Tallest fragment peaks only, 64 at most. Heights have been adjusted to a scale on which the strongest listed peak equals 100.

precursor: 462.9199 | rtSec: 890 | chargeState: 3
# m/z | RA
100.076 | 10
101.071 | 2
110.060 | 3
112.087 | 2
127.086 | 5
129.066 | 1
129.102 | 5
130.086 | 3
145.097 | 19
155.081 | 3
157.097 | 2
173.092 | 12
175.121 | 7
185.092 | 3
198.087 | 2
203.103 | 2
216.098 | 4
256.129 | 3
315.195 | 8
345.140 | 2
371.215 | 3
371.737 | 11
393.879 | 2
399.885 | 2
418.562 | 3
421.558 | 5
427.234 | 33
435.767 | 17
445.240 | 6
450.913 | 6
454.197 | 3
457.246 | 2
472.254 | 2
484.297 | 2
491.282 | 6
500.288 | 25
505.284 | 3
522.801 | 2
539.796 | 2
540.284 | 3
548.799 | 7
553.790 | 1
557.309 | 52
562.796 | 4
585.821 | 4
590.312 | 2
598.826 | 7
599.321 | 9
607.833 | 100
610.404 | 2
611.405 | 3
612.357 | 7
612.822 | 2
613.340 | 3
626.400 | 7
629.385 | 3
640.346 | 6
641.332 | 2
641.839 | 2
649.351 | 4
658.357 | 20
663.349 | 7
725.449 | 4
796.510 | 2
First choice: ATTNEQLGALGRR (99%)
Formula: C56H99N21O20 | Monoisotopic mass: 1385.7375 Da | Mass error: +0.2 ppm | Share of listed intensity explained: 69% | Bonds covered: 8 of 12 | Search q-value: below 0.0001 | Protein's organism: Akkermansia muciniphila | Precursor neutral mass: 1385.738 Da | Residues whose order the peaks leave open: G8-R12
Assigned peaks:
  101.071 imm. Q
  112.087 imm. R-17
  129.066 internal GA
  145.097 a2
  155.081 b2-18
  173.092 b2
  175.121 y1
  185.092 internal TT-18
  198.087 internal TN-18
  203.103 internal TT
  216.098 internal TN
  256.129 b3-18
  315.195 y6^2+
  345.140 internal TNE
  371.215 y3-17
  371.737 y7^2+
  435.767 y8^2+
  457.246 prec-17^3+
  484.297 y4-17
  491.282 y9-18^2+
  500.288 y9^2+
  548.799 y10-17^2+
  557.309 y10^2+
  598.826 y11-18^2+
  599.321 y11-17^2+
  607.833 y11^2+
  612.357 y6-17
  629.385 y6
  649.351 y12-18^2+
  658.357 y12^2+

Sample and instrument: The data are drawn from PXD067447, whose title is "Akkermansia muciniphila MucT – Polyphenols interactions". The sample comes from Akkermansia muciniphila ATCC BAA-835. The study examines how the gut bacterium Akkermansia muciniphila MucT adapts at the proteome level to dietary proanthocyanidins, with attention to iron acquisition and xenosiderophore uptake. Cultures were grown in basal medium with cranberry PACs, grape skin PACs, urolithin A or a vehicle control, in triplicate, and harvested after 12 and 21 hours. The enzyme used for digestion was trypsin. Mass spectrometer: Orbitrap Exploris 480. Fragmentation method: HCD.